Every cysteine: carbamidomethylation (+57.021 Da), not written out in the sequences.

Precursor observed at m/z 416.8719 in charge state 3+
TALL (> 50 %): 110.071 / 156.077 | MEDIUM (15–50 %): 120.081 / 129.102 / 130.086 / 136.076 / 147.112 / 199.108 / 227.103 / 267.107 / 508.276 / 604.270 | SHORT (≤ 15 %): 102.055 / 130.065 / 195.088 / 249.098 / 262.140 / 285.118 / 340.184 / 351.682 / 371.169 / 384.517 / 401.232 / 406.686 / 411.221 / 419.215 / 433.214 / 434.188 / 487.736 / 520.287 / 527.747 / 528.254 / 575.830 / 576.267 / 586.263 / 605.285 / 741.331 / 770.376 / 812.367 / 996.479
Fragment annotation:
156.077: y1 +H
285.118: y2 +E
604.270: y5 +GYV
741.331: y6 +H
371.169: y6²⁺
812.367: y7 +A
406.686: y7²⁺
527.747: y9²⁺ +EI
384.517: y10³⁺ +P
508.276: b5
351.682: b7²⁺ +HG
433.214: b8²⁺ +Y
267.107: y2-H2O
586.263: y5-H2O
195.088: internal-HG
199.108: internal-PE-CO
227.103: internal-PE
340.184: internal-PEI
411.221: internal-PEIA
102.055: imm E
110.071: imm H
136.076: imm Y
Peptide: PPEIAHGYVEH [confident]
PTMs: none | Error: +0.3 ppm | Taxon: Homo sapiens

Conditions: Organism: Homo sapiens. Conditions of this sample: method: Q Exactive, LC-MS/MS. Fragmentation: HCD.